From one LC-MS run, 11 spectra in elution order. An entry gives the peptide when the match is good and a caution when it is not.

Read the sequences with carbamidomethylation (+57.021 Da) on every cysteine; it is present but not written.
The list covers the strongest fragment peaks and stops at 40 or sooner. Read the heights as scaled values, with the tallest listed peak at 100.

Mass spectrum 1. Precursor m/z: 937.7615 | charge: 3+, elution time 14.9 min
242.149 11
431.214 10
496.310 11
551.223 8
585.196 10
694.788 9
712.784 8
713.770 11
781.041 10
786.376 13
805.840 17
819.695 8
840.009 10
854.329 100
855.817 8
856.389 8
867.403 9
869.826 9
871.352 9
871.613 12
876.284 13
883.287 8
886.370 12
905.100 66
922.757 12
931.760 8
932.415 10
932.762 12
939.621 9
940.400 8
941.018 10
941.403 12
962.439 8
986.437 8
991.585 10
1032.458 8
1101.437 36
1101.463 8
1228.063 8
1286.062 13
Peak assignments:
y9 991.585
y20^2 1228.063
b2 242.149
b8-H3PO4 941.403
parent-H3PO4^3 905.100
parent-H2O^3 931.760
Top hit: IQDQS(ph)EEEEEEEKHPPKPAKPEK
Assignment confidence: 0.35
Neutral mass: 2810.263 Da

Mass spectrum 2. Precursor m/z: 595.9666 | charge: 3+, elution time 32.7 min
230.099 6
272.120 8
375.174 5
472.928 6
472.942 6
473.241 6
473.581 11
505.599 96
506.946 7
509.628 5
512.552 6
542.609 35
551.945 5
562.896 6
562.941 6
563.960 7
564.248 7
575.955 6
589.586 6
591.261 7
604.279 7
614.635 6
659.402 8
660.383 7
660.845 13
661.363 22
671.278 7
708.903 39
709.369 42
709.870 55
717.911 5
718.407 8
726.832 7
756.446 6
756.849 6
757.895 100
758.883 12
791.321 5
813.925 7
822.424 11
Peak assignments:
y5 661.363
y10^2 660.845
y11^2 709.369
y12^2 757.895
y12^3 505.599
y13^2 822.424
b3 272.120
y11-H3PO4^2 660.383
y12-H3PO4^2 708.903
y11^2 M+1 709.870
Top hit: AAEPPPRPKT(ph)PEIFR
Assignment confidence: 0.90
Mods: phosphorylation on T10
Calculated mass: 1784.8975 Da
Bonds covered: 5 of 14
Organism: Homo sapiens
Neutral mass: 1784.878 Da

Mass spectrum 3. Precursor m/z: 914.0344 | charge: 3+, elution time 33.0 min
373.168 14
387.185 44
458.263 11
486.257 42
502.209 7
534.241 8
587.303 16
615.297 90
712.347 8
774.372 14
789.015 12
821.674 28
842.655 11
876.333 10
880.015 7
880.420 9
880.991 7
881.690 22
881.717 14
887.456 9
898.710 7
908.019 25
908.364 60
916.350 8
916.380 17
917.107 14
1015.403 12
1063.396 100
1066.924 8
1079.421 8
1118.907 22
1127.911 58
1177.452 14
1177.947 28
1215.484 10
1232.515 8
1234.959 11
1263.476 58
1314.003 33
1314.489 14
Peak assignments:
y4 534.241
y17^2 1063.396
y18^2 1127.911
y19^2 1177.452
y20^2 1234.959
y21^2 1263.476
y21^3 842.655
y22^2 1314.003
y22^3 876.333
b4 387.185
b5 486.257
b6 615.297
b7 712.347
y18-H2O^2 1118.907
a5 458.263
a6 587.303
parent-H2O^3 908.019
parent-NH3^3 908.364
y19^2 M+1 1177.947
Top hit: ITGDVEPTDAESEWHS(ph)ENEEEEK
Assignment confidence: 0.80
Alternative assignments: ITGDVEPTDAES(ph)EWHSENEEEEK (prob. 0.10)
Positional isomers that this scan does not fully resolve.
Organism: Homo sapiens
Neutral mass: 2739.081 Da

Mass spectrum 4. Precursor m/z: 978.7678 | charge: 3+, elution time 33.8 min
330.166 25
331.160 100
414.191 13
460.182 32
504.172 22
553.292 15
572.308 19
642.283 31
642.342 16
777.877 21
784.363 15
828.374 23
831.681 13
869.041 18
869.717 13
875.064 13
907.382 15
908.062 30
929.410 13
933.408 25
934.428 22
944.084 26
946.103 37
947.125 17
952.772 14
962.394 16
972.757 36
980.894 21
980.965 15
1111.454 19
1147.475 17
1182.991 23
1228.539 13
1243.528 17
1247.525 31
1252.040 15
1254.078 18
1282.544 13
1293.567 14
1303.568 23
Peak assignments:
y3 331.160
y8 828.374
y12 1282.544
y20^2 1111.454
y25^3 869.041
y26^3 907.382
b3 330.166
b7 642.342
b24^2 1252.040
y4-H2O 414.191
y25-H3PO4^2 1254.078
b6-H2O 553.292
b16-H3PO4^2 777.877
b24-NH3^2 1243.528
b25-H2O^2 1293.567
parent-H3PO4^3 946.103
parent-H2O^3 972.757
Top hit: TIDLGAAAHYTGDKAS(ph)PDQNASTHTPQS
Assignment confidence: 0.85
Mods: phosphorylation on S16
Calculated mass: 2933.2829 Da
Bonds covered: 8 of 27
Organism: Homo sapiens
Neutral mass: 2933.282 Da

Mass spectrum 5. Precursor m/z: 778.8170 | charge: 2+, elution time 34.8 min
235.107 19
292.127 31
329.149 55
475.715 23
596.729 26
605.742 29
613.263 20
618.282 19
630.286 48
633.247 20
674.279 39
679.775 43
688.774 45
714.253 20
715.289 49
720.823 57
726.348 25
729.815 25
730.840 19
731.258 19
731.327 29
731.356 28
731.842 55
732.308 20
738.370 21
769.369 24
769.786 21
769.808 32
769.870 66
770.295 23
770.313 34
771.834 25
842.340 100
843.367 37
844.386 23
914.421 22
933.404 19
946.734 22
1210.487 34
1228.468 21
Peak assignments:
y2 329.149
y6 715.289
y8 914.421
y11^2 633.247
b2 292.127
b6 714.253
b7 842.340
b11 1228.468
y12-NH3^2 688.774
b11-H2O 1210.487
b11-H2O^2 605.742
b12-NH3^2 679.775
parent-H2O^2 769.808
parent-NH3^2 770.295
SF internal 235.107
parent-H2O^2 M+1 770.313
Top hit: YQSS(ph)PAKPDSSFY
Assignment confidence: 0.20
Alternative assignments: YQS(ph)SPAKPDSSFY (prob. 0.15)
Positional isomers that this scan does not fully resolve.
Neutral mass: 1555.619 Da

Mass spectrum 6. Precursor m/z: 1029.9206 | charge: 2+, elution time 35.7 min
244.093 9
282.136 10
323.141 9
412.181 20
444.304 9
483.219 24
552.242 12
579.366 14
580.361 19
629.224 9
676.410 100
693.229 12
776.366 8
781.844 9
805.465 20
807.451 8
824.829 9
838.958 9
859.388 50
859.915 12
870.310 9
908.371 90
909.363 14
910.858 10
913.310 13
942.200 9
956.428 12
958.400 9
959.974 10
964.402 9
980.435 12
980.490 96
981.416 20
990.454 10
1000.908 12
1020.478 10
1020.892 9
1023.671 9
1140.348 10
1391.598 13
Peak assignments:
y5 579.366
y6 676.410
y7 805.465
y17^2 908.371
b2 244.093
b4 412.181
b5 483.219
y13-H3PO4 1391.598
y17-H3PO4^2 859.388
b3-H2O 323.141
b6-H2O 552.242
Top hit: DQPAASGDS(ph)DDDEPPPLPR
Assignment confidence: 0.85
Alternative assignments: DQPAAS(ph)GDSDDDEPPPLPR (prob. 0.05)
Positional isomers that this scan does not fully resolve.
Mods: phosphorylation on S9
Calculated mass: 2057.8215 Da
Bonds covered: 6 of 18
Organism: Homo sapiens
Neutral mass: 2057.827 Da

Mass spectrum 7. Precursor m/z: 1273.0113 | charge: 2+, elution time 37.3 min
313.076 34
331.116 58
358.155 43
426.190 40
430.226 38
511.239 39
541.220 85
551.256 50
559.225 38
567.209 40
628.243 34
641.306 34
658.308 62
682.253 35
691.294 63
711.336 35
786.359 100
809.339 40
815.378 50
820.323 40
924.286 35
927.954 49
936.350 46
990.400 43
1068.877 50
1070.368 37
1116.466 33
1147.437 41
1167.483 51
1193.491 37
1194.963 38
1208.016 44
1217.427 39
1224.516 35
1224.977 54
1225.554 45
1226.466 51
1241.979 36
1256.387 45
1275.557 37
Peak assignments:
y5 691.294
y6 820.323
b6 559.225
b7 658.308
b8 786.359
b5-H2O 426.190
b6-H2O 541.220
Top hit: ESGGLDVQGTAGS(ph)LDEEEEEEER
Assignment confidence: 0.40
Alternative assignments: ESGGLDVQGT(ph)AGSLDEEEEEEER (prob. 0.15)
Positional isomers that this scan does not fully resolve.
Neutral mass: 2544.008 Da

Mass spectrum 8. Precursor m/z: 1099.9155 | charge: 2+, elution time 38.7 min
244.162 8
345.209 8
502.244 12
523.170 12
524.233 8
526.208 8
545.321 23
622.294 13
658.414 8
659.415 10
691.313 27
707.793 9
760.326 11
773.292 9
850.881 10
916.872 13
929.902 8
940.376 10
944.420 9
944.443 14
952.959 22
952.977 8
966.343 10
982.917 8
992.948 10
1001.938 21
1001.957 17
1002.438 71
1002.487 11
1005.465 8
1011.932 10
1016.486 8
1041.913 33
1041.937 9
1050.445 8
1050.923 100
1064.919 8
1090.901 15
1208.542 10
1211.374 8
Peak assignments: no assignments
Top hit: not identified
Neutral mass: 2197.816 Da

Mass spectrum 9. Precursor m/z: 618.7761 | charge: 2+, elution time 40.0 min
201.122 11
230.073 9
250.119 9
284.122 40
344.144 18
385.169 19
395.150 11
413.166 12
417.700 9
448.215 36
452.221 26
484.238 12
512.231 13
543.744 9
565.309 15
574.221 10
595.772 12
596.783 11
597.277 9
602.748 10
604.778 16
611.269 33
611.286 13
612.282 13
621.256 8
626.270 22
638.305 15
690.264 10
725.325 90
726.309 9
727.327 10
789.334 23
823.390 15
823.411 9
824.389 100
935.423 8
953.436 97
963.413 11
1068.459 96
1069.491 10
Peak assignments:
y3 448.215
y4 611.286
y5 725.325
y6 824.389
y7 953.436
y8 1068.459
b3 284.122
b4 413.166
b5 512.231
b6 626.270
b7 789.334
y7-H2O 935.423
b4-H2O 395.150
a4 385.169
a5 484.238
VDE internal 344.144
Top hit: S(-h2o)VDEVNYWDK
Assignment confidence: 0.90
Mods: dehydration on S1
Calculated mass: 1235.5459 Da
Bonds covered: 6 of 9
Organism: Homo sapiens
Neutral mass: 1235.538 Da

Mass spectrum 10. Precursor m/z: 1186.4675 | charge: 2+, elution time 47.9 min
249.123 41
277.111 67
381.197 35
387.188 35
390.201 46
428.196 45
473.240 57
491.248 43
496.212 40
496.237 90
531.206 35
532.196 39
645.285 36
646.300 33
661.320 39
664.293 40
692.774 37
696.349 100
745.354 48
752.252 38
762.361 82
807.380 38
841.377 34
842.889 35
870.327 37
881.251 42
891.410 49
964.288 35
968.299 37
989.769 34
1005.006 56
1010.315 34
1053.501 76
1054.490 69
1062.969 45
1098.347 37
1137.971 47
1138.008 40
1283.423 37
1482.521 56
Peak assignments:
y5 752.252
y7 968.299
y10 1283.423
b3 390.201
b4 491.248
b7 762.361
b8 891.410
y7-H3PO4 870.327
b4-H2O 473.240
b6-H2O 645.285
a2 249.123
ITGD internal 387.188
Top hit: EFITGDVEPTDAESEWHS(ph)EN
Assignment confidence: 0.70
Alternative assignments: EFITGDVEPTDAES(ph)EWHSEN (prob. 0.10)
Positional isomers that this scan does not fully resolve.
Organism: Homo sapiens
Neutral mass: 2370.920 Da

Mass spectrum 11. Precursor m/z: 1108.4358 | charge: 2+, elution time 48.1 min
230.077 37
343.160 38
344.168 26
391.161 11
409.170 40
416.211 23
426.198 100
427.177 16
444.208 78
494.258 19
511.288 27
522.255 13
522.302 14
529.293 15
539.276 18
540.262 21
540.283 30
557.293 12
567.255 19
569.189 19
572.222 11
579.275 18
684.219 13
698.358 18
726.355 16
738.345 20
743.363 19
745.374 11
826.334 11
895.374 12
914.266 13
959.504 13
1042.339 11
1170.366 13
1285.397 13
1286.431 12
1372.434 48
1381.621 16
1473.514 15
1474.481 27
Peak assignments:
y6 569.189
y7 684.219
y9 914.266
y10 1042.339
y12 1285.397
y13 1372.434
y14 1473.514
b2 230.077
b3 343.160
b4 444.208
b5 557.293
b6 743.363
b4-H2O 426.198
b4-NH3 427.177
b5-H2O 539.276
b5-NH3 540.262
b6-NH3 726.355
a4 416.211
a5 529.293
Top hit: DNLTLWTSDQQDDDGGEGNN with a sodium ion in place of a proton (+21.982 Da); the site is not settled
Assignment confidence: 0.90
Organism: Homo sapiens
Neutral mass: 2214.857 Da

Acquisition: In terms of species, the sample is from Homo sapiens. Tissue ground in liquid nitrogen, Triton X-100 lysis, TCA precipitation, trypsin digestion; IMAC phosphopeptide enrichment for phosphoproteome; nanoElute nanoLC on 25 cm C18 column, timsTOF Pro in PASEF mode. Protease: trypsin.